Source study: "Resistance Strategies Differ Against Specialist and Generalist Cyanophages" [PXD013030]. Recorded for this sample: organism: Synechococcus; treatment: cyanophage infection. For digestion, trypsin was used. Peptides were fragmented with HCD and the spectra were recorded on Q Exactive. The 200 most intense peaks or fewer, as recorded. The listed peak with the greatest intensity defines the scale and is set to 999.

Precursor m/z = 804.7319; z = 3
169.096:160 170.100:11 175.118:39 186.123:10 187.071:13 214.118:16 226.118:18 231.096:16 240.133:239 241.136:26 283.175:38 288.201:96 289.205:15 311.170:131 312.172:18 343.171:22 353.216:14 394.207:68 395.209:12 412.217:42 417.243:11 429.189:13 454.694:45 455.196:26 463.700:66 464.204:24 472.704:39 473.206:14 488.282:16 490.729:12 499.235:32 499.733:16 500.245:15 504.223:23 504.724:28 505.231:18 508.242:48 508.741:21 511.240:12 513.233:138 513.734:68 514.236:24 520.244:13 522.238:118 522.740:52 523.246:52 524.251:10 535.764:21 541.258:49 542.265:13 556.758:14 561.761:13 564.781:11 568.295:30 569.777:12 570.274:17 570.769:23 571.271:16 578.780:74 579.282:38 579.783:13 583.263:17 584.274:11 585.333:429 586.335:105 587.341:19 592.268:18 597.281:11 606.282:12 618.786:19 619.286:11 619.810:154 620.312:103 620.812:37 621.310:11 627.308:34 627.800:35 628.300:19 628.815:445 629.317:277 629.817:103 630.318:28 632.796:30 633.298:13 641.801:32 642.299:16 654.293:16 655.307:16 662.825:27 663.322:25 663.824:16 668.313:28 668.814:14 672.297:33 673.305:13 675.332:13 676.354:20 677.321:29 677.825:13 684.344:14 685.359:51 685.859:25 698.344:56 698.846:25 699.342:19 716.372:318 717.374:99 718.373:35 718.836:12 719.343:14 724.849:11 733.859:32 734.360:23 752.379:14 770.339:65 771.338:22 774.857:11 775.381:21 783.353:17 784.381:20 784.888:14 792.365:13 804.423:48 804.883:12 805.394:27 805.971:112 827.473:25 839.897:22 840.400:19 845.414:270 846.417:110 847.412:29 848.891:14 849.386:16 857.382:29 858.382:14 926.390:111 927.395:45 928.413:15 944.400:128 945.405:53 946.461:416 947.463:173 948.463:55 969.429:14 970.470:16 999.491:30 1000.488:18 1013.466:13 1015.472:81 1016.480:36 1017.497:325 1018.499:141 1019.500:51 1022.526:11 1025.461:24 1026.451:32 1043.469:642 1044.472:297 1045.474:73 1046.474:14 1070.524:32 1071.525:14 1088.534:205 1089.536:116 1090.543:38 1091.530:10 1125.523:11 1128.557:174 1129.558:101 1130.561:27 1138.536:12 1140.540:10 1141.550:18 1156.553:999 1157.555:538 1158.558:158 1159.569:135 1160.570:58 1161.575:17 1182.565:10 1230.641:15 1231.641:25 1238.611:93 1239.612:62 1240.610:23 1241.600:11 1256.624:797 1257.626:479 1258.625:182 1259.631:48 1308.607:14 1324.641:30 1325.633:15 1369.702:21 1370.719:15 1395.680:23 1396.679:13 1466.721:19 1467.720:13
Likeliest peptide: GERPQSDSSVIPAAATEMPAELR
Probability correct: 0.99
Alternatives: n/a
Formula: C100H166N30O37S; Precursor mass error: -0.5 ppm; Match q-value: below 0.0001
Peak identities:
internal-PA: 169.096
internal-PA M+1: 170.100
y_1: 175.118
b_2: 187.071
internal-AAA: 214.118
internal-PQ: 226.118
internal-TE: 231.096
internal-PAA: 240.133
internal-PAA M+1: 241.136
y_2: 288.201
y_2 M+1: 289.205
internal-PAAA: 311.170
internal-PAAA M+1: 312.172
b_3: 343.171
internal-IPAA: 353.216
internal-PAAAT: 412.217
y_3: 417.243
b_8++: 429.189
b_9-H2O++: 463.700
b_9-H2O++ M+1: 464.204
b_9++: 472.704
b_9++ M+1: 473.206
y_4: 488.282
b_10-H2O++: 513.233
b_10-H2O++ M+1: 513.734
b_10-H2O++ M+2: 514.236
b_10++: 522.238
b_10++ M+1: 522.740
b_10++ M+2: 523.246
y_10-H2O++: 535.764
internal-PAAATE: 541.258
internal-PAAATE M+1: 542.265
b_11-H2O++: 569.777
b_11-H2O++ M+1: 570.274
b_11++: 578.780
b_11++ M+1: 579.282
b_11++ M+2: 579.783
y_5: 585.333
y_5 M+1: 586.335
y_5 M+2: 587.341
y_12-H2O++: 619.810
y_12-H2O++ M+1: 620.312
y_12-H2O++ M+2: 620.812
y_12-H2O++ M+3: 621.310
b_12++: 627.308
y_12++: 628.815
y_12++ M+1: 629.317
y_12++ M+2: 629.817
y_12++ M+3: 630.318
b_6: 655.307
b_13++: 662.825
b_13++ M+1: 663.322
b_13++ M+2: 663.824
y_13-H2O++: 676.354
y_13++: 685.359
y_13++ M+1: 685.859
b_14++: 698.344
b_14++ M+1: 698.846
b_14++ M+2: 699.342
y_6: 716.372
y_6 M+1: 717.374
y_6 M+2: 718.373
b_15-H2O++: 724.849
b_15++: 733.859
b_15++ M+1: 734.360
b_7: 770.339
b_7 M+1: 771.338
b_16-H2O++: 775.381
b_16++: 784.381
b_16++ M+1: 784.888
b_17-H2O++: 839.897
b_17-H2O++ M+1: 840.400
y_7: 845.414
y_7 M+1: 846.417
b_9-H2O: 926.390
b_9-H2O M+1: 927.395
b_9: 944.400
b_9 M+1: 945.405
y_8: 946.461
y_8 M+1: 947.463
y_8 M+2: 948.463
y_9-H2O: 999.491
y_9-H2O M+1: 1000.488
a_10: 1015.472
a_10 M+1: 1016.480
y_9: 1017.497
y_9 M+1: 1018.499
y_9 M+2: 1019.500
b_10-H2O: 1025.461
b_10-NH3: 1026.451
b_10: 1043.469
b_10 M+1: 1044.472
b_10 M+2: 1045.474
b_10 M+3: 1046.474
y_10-H2O: 1070.524
y_10-H2O M+1: 1071.525
y_10: 1088.534
y_10 M+1: 1089.536
y_10 M+2: 1090.543
a_11: 1128.557
a_11 M+1: 1129.558
a_11 M+2: 1130.561
b_11-H2O: 1138.536
b_11: 1156.553
b_11 M+1: 1157.555
b_11 M+2: 1158.558
b_11 M+3: 1159.569
y_12-H2O: 1238.611
y_12-H2O M+1: 1239.612
y_12-H2O M+2: 1240.610
y_12: 1256.624
y_12 M+1: 1257.626
y_12 M+2: 1258.625
y_12 M+3: 1259.631
b_13: 1324.641
b_13 M+1: 1325.633
y_13: 1369.702
b_14: 1395.680
b_14 M+1: 1396.679
b_15: 1466.721
b_15 M+1: 1467.720